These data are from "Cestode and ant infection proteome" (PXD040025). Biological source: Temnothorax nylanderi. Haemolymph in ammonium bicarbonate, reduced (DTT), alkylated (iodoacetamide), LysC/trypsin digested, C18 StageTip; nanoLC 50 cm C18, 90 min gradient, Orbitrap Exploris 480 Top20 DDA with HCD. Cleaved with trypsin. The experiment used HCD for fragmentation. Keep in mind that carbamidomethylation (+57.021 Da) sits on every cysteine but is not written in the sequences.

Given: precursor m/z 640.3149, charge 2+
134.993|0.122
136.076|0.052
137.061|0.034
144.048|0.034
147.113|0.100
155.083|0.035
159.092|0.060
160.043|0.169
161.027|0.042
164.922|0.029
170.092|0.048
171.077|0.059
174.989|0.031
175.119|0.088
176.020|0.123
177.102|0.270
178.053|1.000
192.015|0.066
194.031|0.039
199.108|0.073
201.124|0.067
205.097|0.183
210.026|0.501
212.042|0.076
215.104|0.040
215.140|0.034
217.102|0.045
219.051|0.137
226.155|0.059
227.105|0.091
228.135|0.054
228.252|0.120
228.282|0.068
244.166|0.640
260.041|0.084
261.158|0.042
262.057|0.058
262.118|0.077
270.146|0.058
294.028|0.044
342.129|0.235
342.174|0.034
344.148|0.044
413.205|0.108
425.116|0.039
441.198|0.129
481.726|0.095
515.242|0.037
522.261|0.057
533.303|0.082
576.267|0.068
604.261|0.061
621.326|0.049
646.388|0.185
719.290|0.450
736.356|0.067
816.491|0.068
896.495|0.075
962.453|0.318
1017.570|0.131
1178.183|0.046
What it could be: {"GFIPEDVYDPK": "99%"}
Mods: none
Matched intensity: 38%
Neutral mass: 1278.615 Da
Order not fixed by the main ion series: G1-F2, P4-E5, Y8-D9
Peak labels: y1 147.113 | y2 244.166 | y4 522.261 | y5 621.326 | y6 736.356 | y8 962.453 | y8(2+) 481.726 | b2 205.097 | y2-H2O 226.155 | a2 177.102 | PED internal 342.129 | EDV internal 344.148 | PEDV internal 441.198 | PEDVY internal 604.261 | PEDVYD internal 719.290 | imm. Y 136.076
Likely interfering peptide: FNSNGILSITGR (2+, m/z 639.84): y1 175.119 | b2 262.118 | y5 533.303 | y6 646.388 | y8 816.491 | y10 1017.570